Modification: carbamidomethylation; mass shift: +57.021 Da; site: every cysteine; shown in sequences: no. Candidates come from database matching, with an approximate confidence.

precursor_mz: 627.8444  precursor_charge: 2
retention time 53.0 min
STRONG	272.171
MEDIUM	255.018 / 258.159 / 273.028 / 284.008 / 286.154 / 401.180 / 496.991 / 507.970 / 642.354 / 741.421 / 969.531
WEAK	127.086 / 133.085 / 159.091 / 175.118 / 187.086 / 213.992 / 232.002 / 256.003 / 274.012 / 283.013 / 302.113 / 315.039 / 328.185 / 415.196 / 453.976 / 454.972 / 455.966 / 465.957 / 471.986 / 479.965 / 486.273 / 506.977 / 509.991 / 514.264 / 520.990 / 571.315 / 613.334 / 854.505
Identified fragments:
175.118	y1 +R
272.171	y2 +P
571.315	y5 +ALD
642.354	y6 +A
741.421	y7 +V
854.505	y8 +L
969.531	y9 +D
286.154	b2 +VW
401.180	b3 +D
514.264	b4 +L
613.334	b5 +V
258.159	a2
486.273	a4
302.113	internal WD
328.185	internal DLV
415.196	internal WDL
159.091	W immonium
Top candidate: VWDLVAALDPR
Reliability: secure
Modified residues: none | Chemical formula: C58H91N15O16 | Mass error: -2.1 ppm | Backbone bonds with an ion: 7 of 10 | From protein: F-box/WD repeat-containing protein 1A (BTRC, Q9Y297) | Residues: 530-540 | Species: Homo sapiens | Measured neutral mass: 1253.674 Da | Residues the ladder does not order: V1-W2, A7-D9

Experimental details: Taxon: Homo sapiens. Protease: trypsin. Spectra were acquired by HCD fragmentation.